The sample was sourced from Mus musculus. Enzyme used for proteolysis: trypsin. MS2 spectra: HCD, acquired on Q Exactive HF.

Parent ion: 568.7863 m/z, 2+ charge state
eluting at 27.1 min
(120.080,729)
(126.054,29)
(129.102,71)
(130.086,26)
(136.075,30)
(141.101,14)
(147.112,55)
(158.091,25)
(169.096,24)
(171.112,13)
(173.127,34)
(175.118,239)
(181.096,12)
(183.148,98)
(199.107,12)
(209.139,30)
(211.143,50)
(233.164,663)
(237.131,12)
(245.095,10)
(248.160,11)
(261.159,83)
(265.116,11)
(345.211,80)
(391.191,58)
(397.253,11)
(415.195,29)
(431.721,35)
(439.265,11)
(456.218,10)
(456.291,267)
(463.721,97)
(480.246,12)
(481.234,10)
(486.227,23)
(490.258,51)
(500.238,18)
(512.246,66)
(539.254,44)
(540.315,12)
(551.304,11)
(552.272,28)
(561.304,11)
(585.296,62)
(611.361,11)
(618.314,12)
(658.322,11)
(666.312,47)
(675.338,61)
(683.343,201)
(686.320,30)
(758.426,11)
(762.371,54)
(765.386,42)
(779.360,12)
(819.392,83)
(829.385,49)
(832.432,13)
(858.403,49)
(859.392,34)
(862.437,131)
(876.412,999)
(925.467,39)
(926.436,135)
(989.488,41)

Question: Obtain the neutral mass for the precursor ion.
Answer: Evaluating 2 × (m/z − 1.00728) gives 1135.558 Da.

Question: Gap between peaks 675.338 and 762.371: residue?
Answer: It works out to 87.033, which fits serine (S) (residue mass 87.032).

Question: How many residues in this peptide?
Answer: Its length is 11 residues.

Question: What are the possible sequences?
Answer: {"FIGGSGQVSER": "high, 99%"}

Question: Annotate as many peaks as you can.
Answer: 120.080 F immonium, 158.091 y1-NH3, 171.112 int. IG, 175.118 y1, 233.164 a2, 261.159 b2, 391.191 y3, 490.258 y4, 618.314 y5, 675.338 y6, 762.371 y7, 819.392 y8, 858.403 y9-H2O, 859.392 y9-NH3, 876.412 y9, 989.488 y10

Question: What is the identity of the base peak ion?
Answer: The peak at m/z 876.412 is assigned to y9, which represents the last 9 residues (GGSGQVSER), charge 1+.

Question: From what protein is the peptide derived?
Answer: Amine oxidase [flavin-containing] B (Maob, Q8BW75), residues 210 to 220.

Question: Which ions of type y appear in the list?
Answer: y1, y3, y4, y5, y6, y7, y8, y9 and y10.

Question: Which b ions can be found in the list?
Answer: b2.